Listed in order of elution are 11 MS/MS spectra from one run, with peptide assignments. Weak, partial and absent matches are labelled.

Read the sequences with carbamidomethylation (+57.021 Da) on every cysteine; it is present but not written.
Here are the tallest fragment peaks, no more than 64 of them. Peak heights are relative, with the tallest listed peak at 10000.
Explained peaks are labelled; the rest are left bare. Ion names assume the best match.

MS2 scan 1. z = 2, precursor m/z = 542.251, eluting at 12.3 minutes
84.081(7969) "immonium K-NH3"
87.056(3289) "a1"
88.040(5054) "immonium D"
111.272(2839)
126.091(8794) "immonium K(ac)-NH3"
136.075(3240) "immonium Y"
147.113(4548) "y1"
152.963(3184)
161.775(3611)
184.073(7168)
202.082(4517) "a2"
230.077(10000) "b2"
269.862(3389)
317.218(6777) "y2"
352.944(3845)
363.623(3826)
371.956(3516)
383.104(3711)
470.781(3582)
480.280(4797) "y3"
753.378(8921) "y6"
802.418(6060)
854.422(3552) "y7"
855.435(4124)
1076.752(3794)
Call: NDTSGEYK(ac)K
Assignment confidence: 0.98
Mods: acetylation on K8
Theoretical neutral mass: 1082.4880 Da
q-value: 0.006
Protein: Annexin A6 (ANXA6, P08133)
Protein's organism: Homo sapiens

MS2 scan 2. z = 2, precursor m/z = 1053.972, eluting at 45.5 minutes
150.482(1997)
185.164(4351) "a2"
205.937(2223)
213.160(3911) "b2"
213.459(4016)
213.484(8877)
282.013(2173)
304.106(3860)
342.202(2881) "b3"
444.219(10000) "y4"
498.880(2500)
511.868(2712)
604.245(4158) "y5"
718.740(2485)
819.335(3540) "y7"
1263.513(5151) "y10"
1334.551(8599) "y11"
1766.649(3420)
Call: VLEACSIACNK(ac)NTCPGDR
Assignment confidence: 0.90
Mods: acetylation on K11
Theoretical neutral mass: 2105.9292 Da
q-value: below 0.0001
Protein: Serine hydroxymethyltransferase, cytosolic (SHMT1, P34896)
Protein's organism: Homo sapiens

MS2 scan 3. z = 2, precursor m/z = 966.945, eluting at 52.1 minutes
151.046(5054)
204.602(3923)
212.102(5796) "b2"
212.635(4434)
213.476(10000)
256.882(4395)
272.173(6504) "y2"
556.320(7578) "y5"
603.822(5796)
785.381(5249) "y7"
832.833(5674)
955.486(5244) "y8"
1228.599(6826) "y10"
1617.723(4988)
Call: NPESNYCLK(ac)NDLGNPR
Assignment confidence: 0.90
Mods: acetylation on K9
Theoretical neutral mass: 1931.8796 Da
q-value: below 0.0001

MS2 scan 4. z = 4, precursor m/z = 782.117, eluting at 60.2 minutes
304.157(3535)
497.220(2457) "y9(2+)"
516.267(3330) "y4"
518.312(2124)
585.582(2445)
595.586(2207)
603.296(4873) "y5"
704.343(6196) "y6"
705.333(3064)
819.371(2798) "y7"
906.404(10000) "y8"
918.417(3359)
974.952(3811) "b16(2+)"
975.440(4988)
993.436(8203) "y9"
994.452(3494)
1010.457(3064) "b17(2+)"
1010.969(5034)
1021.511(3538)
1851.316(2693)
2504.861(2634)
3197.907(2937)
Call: AINEAYK(ac)EDYHKSLEDALSSDTSGHFR
Assignment confidence: 0.50
Could also be: AINEAYKEDYHK(ac)SLEDALSSDTSGHFR (prob. 0.40)
Same sequence; the site is what is uncertain.
Protein: Annexin A6 (ANXA6, P08133)
Protein's organism: Homo sapiens

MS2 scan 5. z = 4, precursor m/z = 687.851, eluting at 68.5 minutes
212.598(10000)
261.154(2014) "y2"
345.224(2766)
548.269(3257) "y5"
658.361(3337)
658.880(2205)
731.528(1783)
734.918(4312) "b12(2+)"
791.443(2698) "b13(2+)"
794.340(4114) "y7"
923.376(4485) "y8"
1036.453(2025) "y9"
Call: KLNVTEQEKIDK(ac)LMIEMDGTENK
Assignment confidence: 0.30
Could also be: KLNVTEQEK(ac)IDKLMIEMDGTENK (prob. 0.30); K(ac)LNVTEQEKIDKLMIEMDGTENK (prob. 0.25)
Same sequence; the site is what is uncertain.
Protein: Alpha-enolase (ENO1, P06733)
Protein's organism: Homo sapiens

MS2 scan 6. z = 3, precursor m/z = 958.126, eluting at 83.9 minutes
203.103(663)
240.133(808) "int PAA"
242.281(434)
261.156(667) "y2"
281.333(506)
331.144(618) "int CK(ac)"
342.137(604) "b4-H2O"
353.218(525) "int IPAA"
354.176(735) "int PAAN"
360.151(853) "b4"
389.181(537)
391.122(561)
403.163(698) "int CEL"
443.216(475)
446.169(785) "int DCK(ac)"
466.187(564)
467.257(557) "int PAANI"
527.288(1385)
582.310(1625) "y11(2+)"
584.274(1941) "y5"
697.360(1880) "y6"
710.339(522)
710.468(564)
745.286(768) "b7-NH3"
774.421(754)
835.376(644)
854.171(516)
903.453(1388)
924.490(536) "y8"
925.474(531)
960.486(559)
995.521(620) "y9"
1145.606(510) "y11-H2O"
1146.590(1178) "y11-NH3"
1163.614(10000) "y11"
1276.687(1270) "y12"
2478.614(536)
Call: GSNTCELIFEDCK(ac)IPAANILGHENK
Assignment confidence: 0.90
Mods: acetylation on K13
Theoretical neutral mass: 2871.3531 Da
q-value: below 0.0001
Protein: Isovaleryl-CoA dehydrogenase, mitochondrial (IVD, P26440)
Protein's organism: Homo sapiens

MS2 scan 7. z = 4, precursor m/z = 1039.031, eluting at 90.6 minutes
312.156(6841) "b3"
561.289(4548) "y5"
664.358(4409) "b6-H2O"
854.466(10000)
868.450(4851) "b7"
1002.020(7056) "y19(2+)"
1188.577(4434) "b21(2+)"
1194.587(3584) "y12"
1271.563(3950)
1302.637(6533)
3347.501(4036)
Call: PVDLSK(ac)WSGPLSLQEVDEQPQHPLHVTYAGAAVDELGK
Assignment confidence: 0.60

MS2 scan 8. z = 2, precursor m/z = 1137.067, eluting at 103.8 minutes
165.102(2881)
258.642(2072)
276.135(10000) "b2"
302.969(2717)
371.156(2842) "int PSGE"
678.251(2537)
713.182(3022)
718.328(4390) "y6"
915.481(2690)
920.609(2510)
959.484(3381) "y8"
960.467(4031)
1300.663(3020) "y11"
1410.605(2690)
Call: FQVDPSGEIVELAK(ac)GACPWK
Assignment confidence: 0.60

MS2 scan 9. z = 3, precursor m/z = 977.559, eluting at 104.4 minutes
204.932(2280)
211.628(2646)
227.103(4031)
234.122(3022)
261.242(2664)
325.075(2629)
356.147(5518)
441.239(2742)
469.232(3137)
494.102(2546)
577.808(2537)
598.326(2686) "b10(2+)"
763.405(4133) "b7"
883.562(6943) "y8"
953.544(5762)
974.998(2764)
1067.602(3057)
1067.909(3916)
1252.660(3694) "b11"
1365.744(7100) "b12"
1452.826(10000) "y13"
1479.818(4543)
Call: VLVAQHDVYK(ac)GLLPEELTPLILATQK
Assignment confidence: 0.60

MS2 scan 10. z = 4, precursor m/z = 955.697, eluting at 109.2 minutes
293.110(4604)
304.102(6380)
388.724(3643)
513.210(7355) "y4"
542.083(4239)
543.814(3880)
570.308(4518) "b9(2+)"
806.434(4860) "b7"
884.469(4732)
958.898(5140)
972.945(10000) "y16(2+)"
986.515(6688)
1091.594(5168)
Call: FPLFMAVYK(ac)VCYEGQPVGEFIHCLQNHPEHM
Assignment confidence: 0.60

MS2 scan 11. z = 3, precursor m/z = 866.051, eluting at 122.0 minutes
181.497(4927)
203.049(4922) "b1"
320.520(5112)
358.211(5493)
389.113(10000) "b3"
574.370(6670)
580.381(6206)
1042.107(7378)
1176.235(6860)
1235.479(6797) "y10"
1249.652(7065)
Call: (ac)-CDAFVGTWK(ac)LVSSENFDDYMK
Assignment confidence: 0.45
Could also be: (ac)-CDAFVGTWKLVSSENFDDYMK(ac) (prob. 0.15)
Same sequence; the site is what is uncertain.

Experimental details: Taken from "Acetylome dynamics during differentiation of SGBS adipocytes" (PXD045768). organism=Homo sapiens. The sample was digested using trypsin. The instrument in this experiment was Q Exactive HF.